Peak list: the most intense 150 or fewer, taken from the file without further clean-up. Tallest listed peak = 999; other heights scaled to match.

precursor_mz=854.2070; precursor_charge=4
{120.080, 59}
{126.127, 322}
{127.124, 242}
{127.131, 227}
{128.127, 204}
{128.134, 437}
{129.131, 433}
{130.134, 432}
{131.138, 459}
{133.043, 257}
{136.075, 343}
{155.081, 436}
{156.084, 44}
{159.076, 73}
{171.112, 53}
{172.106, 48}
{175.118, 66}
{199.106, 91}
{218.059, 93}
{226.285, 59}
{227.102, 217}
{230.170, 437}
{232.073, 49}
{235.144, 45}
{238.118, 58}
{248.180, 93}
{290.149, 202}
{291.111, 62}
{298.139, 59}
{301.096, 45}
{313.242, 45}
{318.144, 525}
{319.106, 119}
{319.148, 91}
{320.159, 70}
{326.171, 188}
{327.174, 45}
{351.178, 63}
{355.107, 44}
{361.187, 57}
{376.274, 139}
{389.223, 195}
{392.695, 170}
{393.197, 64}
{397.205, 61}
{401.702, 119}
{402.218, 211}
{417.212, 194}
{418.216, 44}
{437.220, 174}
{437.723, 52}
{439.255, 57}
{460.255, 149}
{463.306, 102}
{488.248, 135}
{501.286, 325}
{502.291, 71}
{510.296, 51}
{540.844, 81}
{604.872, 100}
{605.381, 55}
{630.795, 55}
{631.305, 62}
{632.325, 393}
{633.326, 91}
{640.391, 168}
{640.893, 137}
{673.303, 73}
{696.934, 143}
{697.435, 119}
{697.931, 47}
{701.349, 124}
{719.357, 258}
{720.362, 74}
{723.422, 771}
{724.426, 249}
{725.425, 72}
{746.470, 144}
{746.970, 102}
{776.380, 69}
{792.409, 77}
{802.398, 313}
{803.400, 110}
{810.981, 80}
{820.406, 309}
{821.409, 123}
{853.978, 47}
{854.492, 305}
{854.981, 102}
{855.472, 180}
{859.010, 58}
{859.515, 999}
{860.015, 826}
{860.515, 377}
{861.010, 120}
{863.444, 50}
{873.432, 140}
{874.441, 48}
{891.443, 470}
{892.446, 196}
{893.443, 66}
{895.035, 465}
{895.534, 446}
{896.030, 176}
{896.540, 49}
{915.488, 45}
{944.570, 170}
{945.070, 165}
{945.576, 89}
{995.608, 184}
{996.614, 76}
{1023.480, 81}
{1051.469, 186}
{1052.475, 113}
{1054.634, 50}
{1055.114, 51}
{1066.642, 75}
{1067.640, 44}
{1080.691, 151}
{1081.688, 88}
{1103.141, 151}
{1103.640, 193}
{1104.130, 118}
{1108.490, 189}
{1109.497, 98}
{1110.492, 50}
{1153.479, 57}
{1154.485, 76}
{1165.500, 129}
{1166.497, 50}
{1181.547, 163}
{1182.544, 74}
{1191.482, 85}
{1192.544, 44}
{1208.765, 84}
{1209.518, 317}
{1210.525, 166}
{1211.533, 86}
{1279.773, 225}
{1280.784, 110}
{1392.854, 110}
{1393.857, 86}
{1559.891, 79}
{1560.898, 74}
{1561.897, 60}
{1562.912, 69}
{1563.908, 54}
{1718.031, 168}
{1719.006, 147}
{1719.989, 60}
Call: (tmt)-GDVMSTAC(cam)GTPGYVAPEVLAQK(tmt)PYSK(tmt)
Match confidence: 99%
Calculated monoisotopic mass: 3412.7979 Da
Error: +0.3 ppm
Matched intensity: 77%
Backbone bonds with an ion: 21 of 25
Protein: Calcium/calmodulin-dependent protein kinase type 1D (CAMK1D, Q8IU85)
Species: Homo sapiens
Neutral mass: 3412.799 Da
Assigned peaks:
| m/z | ion |
|---|---|
| 126.127 | reporter ion |
| 127.124 | reporter ion |
| 127.131 | reporter ion |
| 128.127 | reporter ion |
| 128.134 | reporter ion |
| 129.131 | reporter ion |
| 130.134 | reporter ion |
| 131.138 | reporter ion |
| 133.043 | imm. C(cam) |
| 136.075 | imm. Y |
| 155.081 | int. PG |
| 156.084 | int. PG M+1 |
| 159.076 | int. GT |
| 171.112 | int. VA |
| 199.106 | int. TP |
| 218.059 | int. C(cam)G |
| 227.102 | int. PE |
| 230.170 | whole tag |
| 232.073 | int. AC(cam) |
| 298.139 | int. APE |
| 301.096 | int. C(cam)GT-H2O |
| 318.144 | int. PGY |
| 319.106 | int. C(cam)GT |
| 319.148 | int. PGY M+1 |
| 320.159 | int. GYV |
| 326.171 | int. PEV |
| 327.174 | int. PEV M+1 |
| 376.274 | y1 |
| 397.205 | int. VAPE |
| 402.218 | b2 |
| 417.212 | int. PGYV |
| 418.216 | int. PGYV M+1 |
| 439.255 | int. PEVL |
| 463.306 | y2 |
| 488.248 | int. PGYVA |
| 501.286 | b3 |
| 502.291 | b3 M+1 |
| 540.844 | y5++ |
| 604.872 | y6++ |
| 632.325 | b4 |
| 633.326 | b4 M+1 |
| 640.391 | y7++ |
| 640.893 | y7++ M+1 |
| 696.934 | y8++ |
| 697.435 | y8++ M+1 |
| 697.931 | y8++ M+2 |
| 701.349 | b5-H2O |
| 719.357 | b5 |
| 720.362 | b5 M+1 |
| 723.422 | y4 |
| 724.426 | y4 M+1 |
| 725.425 | y4 M+2 |
| 746.470 | y9++ |
| 746.970 | y9++ M+1 |
| 792.409 | a6 |
| 802.398 | b6-H2O |
| 803.400 | b6-H2O M+1 |
| 810.981 | y10++ |
| 820.406 | b6 |
| 821.409 | b6 M+1 |
| 859.515 | y11++ |
| 860.015 | y11++ M+1 |
| 860.515 | y11++ M+2 |
| 861.010 | y11++ M+3 |
| 863.444 | a7 |
| 873.432 | b7-H2O |
| 874.441 | b7-H2O M+1 |
| 891.443 | b7 |
| 892.446 | b7 M+1 |
| 893.443 | b7 M+2 |
| 895.035 | y12++ |
| 895.534 | y12++ M+1 |
| 896.030 | y12++ M+2 |
| 896.540 | y12++ M+3 |
| 944.570 | y13++ |
| 945.070 | y13++ M+1 |
| 945.576 | y13++ M+2 |
| 1023.480 | a8 |
| 1051.469 | b8 |
| 1052.475 | b8 M+1 |
| 1080.691 | y5 |
| 1081.688 | y5 M+1 |
| 1103.141 | y16++ |
| 1103.640 | y16++ M+1 |
| 1108.490 | b9 |
| 1109.497 | b9 M+1 |
| 1110.492 | b9 M+2 |
| 1279.773 | y7 |
| 1280.784 | y7 M+1 |
| 1392.854 | y8 |
| 1393.857 | y8 M+1 |
| 1718.031 | y11 |

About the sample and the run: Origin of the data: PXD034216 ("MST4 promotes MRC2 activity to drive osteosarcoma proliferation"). The biological material was derived from Homo sapiens. Recorded for this sample: strain: SaOS-2; material: osteosarcoma cells; tmt mix: MST4 overexpression and empty vector control, three replicates each. Digestion was done with trypsin. Instrument: Orbitrap Fusion, HCD.